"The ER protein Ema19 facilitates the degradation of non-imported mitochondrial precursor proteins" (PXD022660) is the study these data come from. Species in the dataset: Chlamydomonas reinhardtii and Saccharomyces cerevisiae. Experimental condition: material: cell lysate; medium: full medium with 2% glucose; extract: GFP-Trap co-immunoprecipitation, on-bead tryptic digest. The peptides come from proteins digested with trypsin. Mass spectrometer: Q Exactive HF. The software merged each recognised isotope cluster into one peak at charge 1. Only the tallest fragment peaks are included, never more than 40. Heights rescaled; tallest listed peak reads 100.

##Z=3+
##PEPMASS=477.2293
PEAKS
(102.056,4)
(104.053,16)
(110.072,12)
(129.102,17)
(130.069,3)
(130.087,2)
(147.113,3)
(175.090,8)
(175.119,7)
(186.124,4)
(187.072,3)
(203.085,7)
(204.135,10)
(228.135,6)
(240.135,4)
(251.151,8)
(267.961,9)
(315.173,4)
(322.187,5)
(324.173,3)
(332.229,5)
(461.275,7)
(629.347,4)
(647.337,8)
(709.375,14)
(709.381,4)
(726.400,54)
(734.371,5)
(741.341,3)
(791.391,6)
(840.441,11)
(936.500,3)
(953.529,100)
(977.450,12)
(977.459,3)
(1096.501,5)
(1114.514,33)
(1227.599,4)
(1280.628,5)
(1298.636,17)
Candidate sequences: {"MALHGEGSGEEKGK": "99%"}
Modifications: none | Formula: C58H96N18O22S | Mass error: -0.5 ppm | Backbone bonds with an ion: 11 of 13 | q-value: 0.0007 | Termini: one end was not made by the enzyme
Marked peaks:
- 1114.514: y11
- 1298.636: y13
- 129.102: y1-H2O
- 104.053: immonium M
- 977.450: y10
- 110.072: immonium H
- 204.135: y2
- 175.090: a2
- 647.337: y6
- 203.085: b2
- 461.275: y4
- 791.391: y8
- 1096.501: y11-H2O
- 332.229: y3
- 1280.628: y13-H2O
- 322.187: int. ALH
- 734.371: y7
- 102.056: immonium E
- 1227.599: y12
- 186.124: y2-H2O
- 147.113: y1
- 324.173: y6++
- 130.087: y1-NH3